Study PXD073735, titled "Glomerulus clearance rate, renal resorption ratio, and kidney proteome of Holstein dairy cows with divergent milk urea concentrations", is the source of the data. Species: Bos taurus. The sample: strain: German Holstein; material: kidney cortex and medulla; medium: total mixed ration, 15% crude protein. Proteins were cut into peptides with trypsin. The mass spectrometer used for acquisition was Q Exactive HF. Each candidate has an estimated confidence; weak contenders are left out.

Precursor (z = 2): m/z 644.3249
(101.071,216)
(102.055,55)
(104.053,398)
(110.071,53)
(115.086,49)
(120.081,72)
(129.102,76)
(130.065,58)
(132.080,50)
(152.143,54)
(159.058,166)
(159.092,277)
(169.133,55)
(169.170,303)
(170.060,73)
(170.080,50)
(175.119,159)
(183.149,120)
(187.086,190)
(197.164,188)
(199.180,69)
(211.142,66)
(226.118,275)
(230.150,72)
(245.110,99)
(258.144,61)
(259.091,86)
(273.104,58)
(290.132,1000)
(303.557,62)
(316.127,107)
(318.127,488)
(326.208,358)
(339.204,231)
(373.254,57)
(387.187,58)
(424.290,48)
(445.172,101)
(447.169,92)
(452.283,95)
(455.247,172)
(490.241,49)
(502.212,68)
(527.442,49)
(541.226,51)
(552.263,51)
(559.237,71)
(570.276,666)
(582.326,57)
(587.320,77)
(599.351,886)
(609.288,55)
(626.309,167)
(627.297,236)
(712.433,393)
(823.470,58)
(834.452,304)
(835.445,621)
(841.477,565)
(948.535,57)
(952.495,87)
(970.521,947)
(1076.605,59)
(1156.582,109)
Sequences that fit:
1. MWEELPEVVR (very high)
Modifications: none
Chemical formula: C58H90N14O17S
Monoisotopic mass: 1286.6329 Da
Matched intensity: 49%
Backbone bonds with an ion: 6 of 9
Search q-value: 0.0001
Protein: D-beta-hydroxybutyrate dehydrogenase, mitochondrial (BDH1, Q02337)
Position in protein: 261-270
Order not shown by the fragments: M1-W2, P6-E7
Fragment ions: 175.119 is y1, 373.254 is y3, 599.351 is y5, 712.433 is y6, 841.477 is y7, 970.521 is y8, 318.127 is b2, 447.169 is b3, 582.326 is y5-NH3, 823.470 is y7-H2O, 290.132 is a2, 183.149 is internal LP-CO, 211.142 is internal LP, 259.091 is internal EE, 316.127 is internal WE, 445.172 is internal WEE, 102.055 is imm E, 104.053 is imm M, 159.092 is imm W